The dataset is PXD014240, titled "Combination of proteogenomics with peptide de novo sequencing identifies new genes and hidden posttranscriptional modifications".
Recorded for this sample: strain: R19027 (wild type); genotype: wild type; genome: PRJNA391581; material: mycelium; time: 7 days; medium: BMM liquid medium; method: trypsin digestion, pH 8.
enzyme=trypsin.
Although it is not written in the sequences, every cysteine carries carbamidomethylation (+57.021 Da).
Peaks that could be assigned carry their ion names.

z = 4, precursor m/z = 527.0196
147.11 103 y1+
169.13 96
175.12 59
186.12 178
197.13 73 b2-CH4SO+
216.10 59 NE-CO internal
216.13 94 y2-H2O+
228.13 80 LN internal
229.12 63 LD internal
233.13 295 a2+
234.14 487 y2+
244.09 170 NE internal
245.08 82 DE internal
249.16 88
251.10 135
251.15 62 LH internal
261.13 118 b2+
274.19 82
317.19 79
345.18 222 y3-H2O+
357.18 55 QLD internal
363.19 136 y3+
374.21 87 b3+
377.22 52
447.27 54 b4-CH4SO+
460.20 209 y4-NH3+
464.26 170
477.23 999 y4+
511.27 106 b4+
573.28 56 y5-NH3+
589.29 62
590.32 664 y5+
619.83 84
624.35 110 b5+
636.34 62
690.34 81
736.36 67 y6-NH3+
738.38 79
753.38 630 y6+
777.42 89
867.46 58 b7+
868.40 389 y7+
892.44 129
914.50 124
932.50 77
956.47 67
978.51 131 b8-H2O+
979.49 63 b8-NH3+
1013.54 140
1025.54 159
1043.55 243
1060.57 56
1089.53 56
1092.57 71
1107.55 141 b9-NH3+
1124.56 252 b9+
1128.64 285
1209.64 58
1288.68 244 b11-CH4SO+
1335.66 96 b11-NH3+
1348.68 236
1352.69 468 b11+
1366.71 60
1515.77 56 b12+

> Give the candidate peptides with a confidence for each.
1. M[Oxidation]ILHLKDEQLDYLNESK | confident

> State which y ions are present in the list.
y1, y2, y3, y4, y5, y6 and y7.

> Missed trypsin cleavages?
1, C-terminal to K6.

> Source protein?
Histidine kinase/HSP90-like ATPase domain-containing protein (SMACR_04445, A0A8S8ZWW4), residues 174 to 190.

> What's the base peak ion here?
Ion y4+ is the peak at m/z 477.23: the last 4 residues (NESK), charge 1+.